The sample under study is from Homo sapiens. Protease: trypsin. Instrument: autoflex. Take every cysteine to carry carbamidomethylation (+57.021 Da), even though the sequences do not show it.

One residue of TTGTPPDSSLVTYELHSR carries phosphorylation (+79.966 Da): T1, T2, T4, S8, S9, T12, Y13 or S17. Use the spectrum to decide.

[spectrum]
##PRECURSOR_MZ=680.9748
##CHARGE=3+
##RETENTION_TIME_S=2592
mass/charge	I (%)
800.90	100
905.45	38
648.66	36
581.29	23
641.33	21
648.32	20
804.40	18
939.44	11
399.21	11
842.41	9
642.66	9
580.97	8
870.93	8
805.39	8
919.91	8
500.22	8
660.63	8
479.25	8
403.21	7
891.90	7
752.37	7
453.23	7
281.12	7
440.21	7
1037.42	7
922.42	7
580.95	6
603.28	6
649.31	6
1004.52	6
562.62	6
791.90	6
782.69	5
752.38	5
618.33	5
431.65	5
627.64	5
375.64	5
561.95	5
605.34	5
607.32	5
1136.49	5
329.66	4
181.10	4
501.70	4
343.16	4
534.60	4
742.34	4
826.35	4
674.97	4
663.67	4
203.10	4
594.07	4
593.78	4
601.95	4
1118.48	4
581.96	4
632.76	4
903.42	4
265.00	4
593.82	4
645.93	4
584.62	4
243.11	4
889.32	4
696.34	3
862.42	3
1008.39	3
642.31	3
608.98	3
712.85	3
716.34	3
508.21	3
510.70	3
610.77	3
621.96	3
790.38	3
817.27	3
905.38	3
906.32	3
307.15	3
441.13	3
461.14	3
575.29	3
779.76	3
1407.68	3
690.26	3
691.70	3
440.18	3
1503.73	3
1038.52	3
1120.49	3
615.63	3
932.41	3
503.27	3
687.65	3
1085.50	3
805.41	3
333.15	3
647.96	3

It is T4, and not T2, that fits b2 at 203.10 and y16^2 at 919.91. With the modification on T4 there is a fit to b2 at 203.10 and y16^2 at 919.91; with it on T1 there is not. There is a fit between b4 at 441.13, y13^2 at 752.38 and y14^2 at 800.90 and T4, and none between b4 at 441.13, y13^2 at 752.38 and y14^2 at 800.90 and S8. So it is T4: TTGT(ph)PPDSSLVTYELHSR.

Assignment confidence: 99%
Peak identities: 800.90 y14^2; 905.45 y7; 648.66 parent-H3PO4^3 M+1; 641.33 y5; 648.32 parent-H3PO4^3; 804.40 y6; 939.44 b10-H3PO4; 399.21 y3; 842.41 y15-H3PO4^2; 870.93 y16-H3PO4^2; 919.91 y16^2; 453.23 y7^2; 440.21 b5-H3PO4; 1037.42 b10; 1004.52 y8; 791.90 y14-H2O^2; 752.38 y13^2; 1136.49 b11; 343.16 b4-H3PO4; 826.35 b9-H3PO4; 674.97 parent-H2O^3; 203.10 b2; 1118.48 b11-H2O; 593.82 y10-H2O^2; 906.32 b9-H2O; 441.13 b4; 1503.73 y13; 1038.52 b11-H3PO4